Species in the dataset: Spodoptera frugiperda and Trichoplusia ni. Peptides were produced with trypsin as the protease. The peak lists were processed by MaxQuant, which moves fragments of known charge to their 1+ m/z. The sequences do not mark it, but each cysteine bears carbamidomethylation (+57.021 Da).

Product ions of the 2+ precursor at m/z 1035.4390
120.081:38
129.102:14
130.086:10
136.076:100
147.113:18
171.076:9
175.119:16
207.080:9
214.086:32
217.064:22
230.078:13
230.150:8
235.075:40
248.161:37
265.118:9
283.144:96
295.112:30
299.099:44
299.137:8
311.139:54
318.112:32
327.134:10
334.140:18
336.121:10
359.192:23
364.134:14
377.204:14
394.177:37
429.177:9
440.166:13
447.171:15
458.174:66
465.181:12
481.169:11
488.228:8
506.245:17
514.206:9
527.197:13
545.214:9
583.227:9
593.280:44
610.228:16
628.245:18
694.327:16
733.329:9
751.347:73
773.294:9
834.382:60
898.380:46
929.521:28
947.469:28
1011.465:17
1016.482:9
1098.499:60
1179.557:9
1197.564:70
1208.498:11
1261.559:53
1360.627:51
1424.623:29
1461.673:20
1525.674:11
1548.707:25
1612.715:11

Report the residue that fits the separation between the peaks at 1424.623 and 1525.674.
It works out to 101.051, which fits threonine (T) (residue mass 101.048).

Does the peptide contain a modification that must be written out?
Affirmative: oxidation on M3 and oxidation on M10.

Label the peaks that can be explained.
- 147.11: y1
- 248.16: y2
- 377.20: y3
- 506.25: y4
- 593.28: y5
- 694.33: y6
- 751.35: y7
- 898.38: y8
- 1011.47: y9
- 1098.50: y10
- 1261.56: y11
- 1424.62: y12
- 1525.67: y13
- 1612.72: y14
- 311.14: b2
- 458.17: b3
- 129.10: y1-H2O
- 130.09: y1-NH3
- 230.15: y2-H2O
- 359.19: y3-H2O
- 733.33: y7-H2O
- 834.38: y8-CH4SO
- 947.47: y9-CH4SO
- 1197.56: y11-CH4SO
- 1360.63: y12-CH4SO
- 1461.67: y13-CH4SO
- 1548.71: y14-CH4SO
- 394.18: b3-CH4SO
- 440.17: b3-H2O
- 527.20: b4-H2O
- 628.25: b5-H2O
- 283.14: a2
- 207.08: int. M(+15.99)S-CO
- 217.06: int. M(+15.99)S-H2O
- 235.08: int. M(+15.99)S
- 265.12: int. TY
- 295.11: int. FM(+15.99)
- 299.14: int. YY-CO
- 318.11: int. M(+15.99)ST-H2O
- 327.13: int. YY
- 336.12: int. M(+15.99)ST
- 447.17: int. TSEE
- 120.08: imm F
- 136.08: imm Y

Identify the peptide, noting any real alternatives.
YFM(+15.99)STYYSIM(+15.99)GTSEETK 0.99

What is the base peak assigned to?
m/z 136.076 is identified as imm Y, representing the immonium ion of tyrosine.